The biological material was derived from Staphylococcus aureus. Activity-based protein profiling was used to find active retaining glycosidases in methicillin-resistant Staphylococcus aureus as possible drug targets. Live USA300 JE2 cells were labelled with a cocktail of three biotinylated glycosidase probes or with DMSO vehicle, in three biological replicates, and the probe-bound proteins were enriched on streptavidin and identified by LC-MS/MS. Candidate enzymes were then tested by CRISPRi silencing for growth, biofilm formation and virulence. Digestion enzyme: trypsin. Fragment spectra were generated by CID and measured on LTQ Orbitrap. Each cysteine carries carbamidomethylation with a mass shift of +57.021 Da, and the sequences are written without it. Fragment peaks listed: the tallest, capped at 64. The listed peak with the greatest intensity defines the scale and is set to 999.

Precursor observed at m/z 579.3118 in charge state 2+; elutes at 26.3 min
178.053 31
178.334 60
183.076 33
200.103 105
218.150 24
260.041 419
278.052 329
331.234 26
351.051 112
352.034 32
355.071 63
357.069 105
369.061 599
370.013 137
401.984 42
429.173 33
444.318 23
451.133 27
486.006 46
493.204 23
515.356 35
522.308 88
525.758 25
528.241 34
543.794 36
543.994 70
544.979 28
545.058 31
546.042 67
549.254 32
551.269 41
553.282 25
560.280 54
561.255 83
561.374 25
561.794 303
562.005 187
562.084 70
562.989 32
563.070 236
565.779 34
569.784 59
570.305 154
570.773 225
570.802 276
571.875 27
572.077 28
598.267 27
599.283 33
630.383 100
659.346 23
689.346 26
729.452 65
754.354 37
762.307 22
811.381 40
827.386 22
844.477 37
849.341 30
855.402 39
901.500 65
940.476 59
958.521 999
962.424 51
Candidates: {"AQGGDVDALLAK": "99%"}
Chemical formula: C49H84N14O18 | Calculated mass: 1156.6088 Da | Mass error: +0.2 ppm | Cleavages seen: 10 of 11 | Residues whose order the peaks leave open: A11-K12
Assigned peaks:
178.053 31 unknown
178.334 60 unknown
183.076 33 b2-NH3
200.103 105 b2
218.150 24 y2
260.041 419 unknown
278.052 329 unknown
331.234 26 y3
351.051 112 unknown
352.034 32 unknown
355.071 63 unknown
357.069 105 unknown
369.061 599 unknown
370.013 137 unknown
401.984 42 unknown
429.173 33 b5
444.318 23 y4
451.133 27 unknown
486.006 46 unknown
493.204 23 unknown
515.356 35 y5
522.308 88 unknown
525.758 25 unknown
528.241 34 b6
543.794 36 y11(2+)
543.994 70 unknown
544.979 28 unknown
545.058 31 unknown
546.042 67 unknown
549.254 32 unknown
551.269 41 unknown
553.282 25 unknown
560.280 54 unknown
561.255 83 unknown
561.374 25 unknown
561.794 303 unknown
562.005 187 unknown
562.084 70 unknown
562.989 32 unknown
563.070 236 unknown
565.779 34 unknown
569.784 59 unknown
570.305 154 parent-H2O(2+)
570.773 225 unknown
570.802 276 parent-NH3(2+)
571.875 27 unknown
572.077 28 unknown
598.267 27 unknown
599.283 33 unknown
630.383 100 y6
659.346 23 unknown
689.346 26 unknown
729.452 65 y7
754.354 37 unknown
762.307 22 unknown
811.381 40 unknown
827.386 22 b9
844.477 37 y8
849.341 30 unknown
855.402 39 unknown
901.500 65 y9
940.476 59 b10
958.521 999 y10
962.424 51 unknown